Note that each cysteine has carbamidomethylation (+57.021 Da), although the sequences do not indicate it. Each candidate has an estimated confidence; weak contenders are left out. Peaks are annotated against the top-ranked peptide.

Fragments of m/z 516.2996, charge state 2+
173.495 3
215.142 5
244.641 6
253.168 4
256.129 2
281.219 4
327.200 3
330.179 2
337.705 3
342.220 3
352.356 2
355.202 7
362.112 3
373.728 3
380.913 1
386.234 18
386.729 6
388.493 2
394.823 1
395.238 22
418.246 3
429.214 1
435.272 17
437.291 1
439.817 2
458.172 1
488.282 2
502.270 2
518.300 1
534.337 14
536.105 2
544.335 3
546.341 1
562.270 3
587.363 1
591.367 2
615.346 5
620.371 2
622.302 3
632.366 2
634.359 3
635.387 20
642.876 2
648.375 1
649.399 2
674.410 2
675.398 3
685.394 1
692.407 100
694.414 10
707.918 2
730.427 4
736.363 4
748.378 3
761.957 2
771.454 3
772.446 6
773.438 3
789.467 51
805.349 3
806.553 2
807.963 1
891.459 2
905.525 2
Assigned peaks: a2 215.142 | internal PGT 256.129 | y6-H2O^2 337.705 | y7-H2O^2 386.234 | y7^2 395.238 | y3-NH3 418.246 | y3 435.272 | y4 534.337 | internal PGTVFL 615.346 | y5 635.387 | y6-H2O 674.410 | y6 692.407 | y7-H2O 771.454 | y7-NH3 772.446 | y7 789.467
Best hit: ELPGTVFLR
Certainty: 0.99
Other contenders: none in contention
Mods: none | Elemental formula: C48H78N12O13 | Matched intensity: 67% | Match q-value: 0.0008

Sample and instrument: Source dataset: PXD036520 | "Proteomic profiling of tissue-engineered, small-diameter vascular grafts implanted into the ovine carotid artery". Source species: Ovis aries. Digestion protease: trypsin. The peptides were measured on timsTOF Pro.